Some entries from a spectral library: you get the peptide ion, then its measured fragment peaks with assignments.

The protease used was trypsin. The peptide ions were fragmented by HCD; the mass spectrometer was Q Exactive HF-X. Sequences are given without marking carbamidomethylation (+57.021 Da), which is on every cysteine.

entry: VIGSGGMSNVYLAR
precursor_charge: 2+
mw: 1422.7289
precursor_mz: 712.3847
x: [101.109,104.055,110.073,120.083,129.104,130.088,136.078,147.115,149.077,175.122,185.168,213.163,226.158,243.083,244.169,246.157,260.110,270.185,300.936,310.144,343.239,359.245,391.240,400.166,414.278,423.231,451.231,472.283,522.312,536.317,559.218,582.280,601.328,613.344,621.379,631.277,637.801,640.423,658.292,659.272,669.442,674.255,694.814,735.428,764.393,773.320,794.337,821.322,822.327,822.464,823.310,901.455,920.391,951.381,953.527,1010.524,1016.481,1067.545,1080.425,1151.497,1154.578,1163.550,1179.495,1211.600]
I: [3,23,4,3,19,4,4,15,15,4,30,10,20,7,100,2,24,3,3,3,7,3,5,2,6,4,2,3,5,3,2,6,3,3,2,3,5,3,5,7,2,3,3,3,5,4,2,6,8,6,3,5,8,5,3,4,4,8,21,4,4,9,18,25]
annotation: [null,"Imm-M",null,null,null,null,"Imm-Y",null,null,"y1","a2","b2",null,null,null,"y2",null,"b3",null,null,null,"y3",null,null,null,null,null,null,"y4",null,null,null,null,null,"y5",null,null,null,null,null,null,null,null,"y6",null,null,null,null,null,"y7",null,null,null,null,null,"y9",null,"y10",null,null,"y11",null,null,"y12"]
ID confidence: very strong

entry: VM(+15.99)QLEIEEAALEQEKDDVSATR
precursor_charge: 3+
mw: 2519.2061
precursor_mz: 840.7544
x: [101.073,120.083,129.104,155.120,165.072,166.089,175.122,183.116,197.132,213.090,230.088,233.169,242.154,243.137,247.115,261.163,276.105,277.125,311.176,362.142,371.197,375.175,376.191,389.190,434.242,460.269,488.260,533.313,617.303,643.300,648.341,695.849,725.346,731.375,752.711,763.370,766.895,796.054,807.731,819.421,826.392,831.414,887.429,891.467,895.935,927.436,952.480,967.497,1008.002,1017.002,1020.516,1073.544,1090.504,1104.616,1128.592,1129.068,1137.580,1139.051,1148.566,1191.554,1277.613,1390.697,1420.672,1461.733]
I: [10,10,6,7,5,100,10,12,5,5,26,12,6,10,61,8,14,6,9,9,9,44,27,10,11,7,16,15,9,5,8,7,5,10,9,10,13,7,10,17,7,19,6,11,41,13,45,5,10,61,7,42,13,5,10,34,44,8,11,11,14,9,5,8]
annotation: ["Imm-Q",null,null,null,null,null,"y1","b2-CH4SO",null,null,null,null,"internal-QL","internal-LE","b2",null,"internal-M(+15.99)Q",null,"b3-CH4SO",null,"internal-QLE","b3",null,"internal-M(+15.99)QL","y4","a4","b4","y5","b5",null,"y6","y12^2",null,"y13^2",null,"y7","y14^2",null,"y21^3","parent-CH4SO^3",null,"y15^2","y16-NH3^2","y8","y16^2",null,"y17^2",null,"y18-H2O^2","y18^2","y9","y19^2",null,null,null,"y20-NH3^2","y20^2",null,"y10",null,"y11","y12",null,"y13"]
ID confidence: very strong